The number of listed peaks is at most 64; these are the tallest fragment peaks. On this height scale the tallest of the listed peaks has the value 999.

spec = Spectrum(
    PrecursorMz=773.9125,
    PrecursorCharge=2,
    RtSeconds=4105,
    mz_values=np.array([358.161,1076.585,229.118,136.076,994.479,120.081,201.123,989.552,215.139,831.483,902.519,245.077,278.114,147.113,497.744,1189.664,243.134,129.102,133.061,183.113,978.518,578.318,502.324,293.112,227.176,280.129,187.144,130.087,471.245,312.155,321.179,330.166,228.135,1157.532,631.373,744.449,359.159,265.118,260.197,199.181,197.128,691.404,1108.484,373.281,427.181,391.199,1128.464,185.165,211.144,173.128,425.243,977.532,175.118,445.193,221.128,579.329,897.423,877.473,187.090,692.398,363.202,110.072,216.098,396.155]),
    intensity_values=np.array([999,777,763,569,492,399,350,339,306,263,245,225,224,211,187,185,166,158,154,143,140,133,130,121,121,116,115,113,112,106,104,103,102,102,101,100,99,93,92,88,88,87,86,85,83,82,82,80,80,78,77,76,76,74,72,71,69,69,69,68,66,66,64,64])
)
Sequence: LDELSSASLEELIK (confident, 99%)
Molecular formula: C67H115N15O26; Monoisotopic mass: 1545.8138 Da; Precursor error: -2.1 ppm; Share of listed intensity explained: 55%; Cleavages seen: 12 of 13
Identified fragments:
y(1)-H2O	129.10
y(1)-NH3	130.09
y(1)	147.11
LI-CO internal	199.18
a(2)	201.12
EL-CO internal	215.14
LI internal	227.18
b(2)	229.12
EL internal	243.13
DE internal	245.08
y(2)	260.20
a(3)	330.17
b(3)	358.16
y(3)	373.28
DELS internal	445.19
b(4)	471.25
y(4)	502.32
y(5)	631.37
y(6)	744.45
y(7)	831.48
y(8)	902.52
y(9)	989.55
y(10)	1076.59
y(11)	1189.66

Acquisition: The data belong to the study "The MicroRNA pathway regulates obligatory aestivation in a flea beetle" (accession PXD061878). Origin (species): Psylliodes chrysocephalus. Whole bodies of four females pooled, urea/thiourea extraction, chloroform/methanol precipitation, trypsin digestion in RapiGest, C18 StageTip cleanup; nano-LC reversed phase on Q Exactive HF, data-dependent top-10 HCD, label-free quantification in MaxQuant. Conditions of this sample: material: whole body, adult females (pool of 4). Protein cleavage by trypsin. Which fragmentation method? HCD.